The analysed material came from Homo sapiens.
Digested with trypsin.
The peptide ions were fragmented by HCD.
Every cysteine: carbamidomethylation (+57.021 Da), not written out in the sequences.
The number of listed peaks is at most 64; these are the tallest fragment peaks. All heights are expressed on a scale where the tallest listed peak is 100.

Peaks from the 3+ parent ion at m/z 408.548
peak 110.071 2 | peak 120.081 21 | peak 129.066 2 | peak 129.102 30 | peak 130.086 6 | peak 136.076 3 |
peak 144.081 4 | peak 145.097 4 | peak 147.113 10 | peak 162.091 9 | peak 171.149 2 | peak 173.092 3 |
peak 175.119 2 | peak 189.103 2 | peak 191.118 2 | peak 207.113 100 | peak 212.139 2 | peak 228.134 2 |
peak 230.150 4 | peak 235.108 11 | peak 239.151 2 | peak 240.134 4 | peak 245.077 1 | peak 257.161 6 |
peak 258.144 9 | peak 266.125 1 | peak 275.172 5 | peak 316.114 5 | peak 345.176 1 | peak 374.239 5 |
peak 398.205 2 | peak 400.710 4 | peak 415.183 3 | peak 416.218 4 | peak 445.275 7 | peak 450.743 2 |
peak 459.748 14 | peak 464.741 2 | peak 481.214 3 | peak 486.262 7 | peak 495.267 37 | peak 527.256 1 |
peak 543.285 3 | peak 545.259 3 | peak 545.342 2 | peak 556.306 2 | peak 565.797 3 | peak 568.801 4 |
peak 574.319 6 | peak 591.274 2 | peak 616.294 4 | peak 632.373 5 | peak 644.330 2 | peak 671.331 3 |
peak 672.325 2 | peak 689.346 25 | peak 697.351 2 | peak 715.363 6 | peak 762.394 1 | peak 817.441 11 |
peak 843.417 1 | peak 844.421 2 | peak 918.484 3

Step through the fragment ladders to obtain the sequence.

The precursor has m/z 408.548 and charge 3+, which gives a neutral mass of 1222.622 Da.

y ions, from the C-terminus, starting at water plus a proton (19.018):
y1 147.113: +128.095 = K
y2 275.172: +128.059 = Q
y3 374.239: +99.067 = V
y4 445.275: +71.036 = A
y5 574.319: +129.044 = E
y6 689.346: +115.027 = tentatively D
y7 817.441: +128.095 = K
y8 918.484: +101.043 = T
From the final y ion to the whole peptide (MH+): 305.15 = a gap, left open

So far the sequence reads [305.15 Da]TK[115.027 Da]EAVQK, with masses in place of the unread parts.

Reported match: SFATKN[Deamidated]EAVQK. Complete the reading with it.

305.15 Da is SFA, whose residues add up to 305.138.
115.027 Da is N[Deamidated], whose residues add up to 115.027.
The peptide's calculated mass is 1222.619 Da.

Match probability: 99%
Explained peaks:
- 147.113: y1
- 275.172: y2
- 374.239: y3
- 445.275: y4
- 574.319: y5
- 689.346: y6
- 345.176: y6++
- 817.441: y7
- 918.484: y8
- 459.748: y8++
- 495.267: y9++
- 568.801: y10++
- 235.108: b2
- 129.102: y1-H2O
- 130.086: y1-NH3
- 257.161: y2-H2O
- 258.144: y2-NH3
- 556.306: y5-H2O
- 671.331: y6-H2O
- 672.325: y6-NH3
- 400.710: y7-NH3++
- 450.743: y8-H2O++
- 486.262: y9-H2O++
- 207.113: a2
- 145.097: int. AT-CO
- 173.092: int. AT
- 212.139: int. TK-H2O
- 228.134: int. VQ
- 230.150: int. TK
- 245.077: int. N[Deamidated]E
- 316.114: int. N[Deamidated]EA
- 415.183: int. N[Deamidated]EAV
- 120.081: immonium F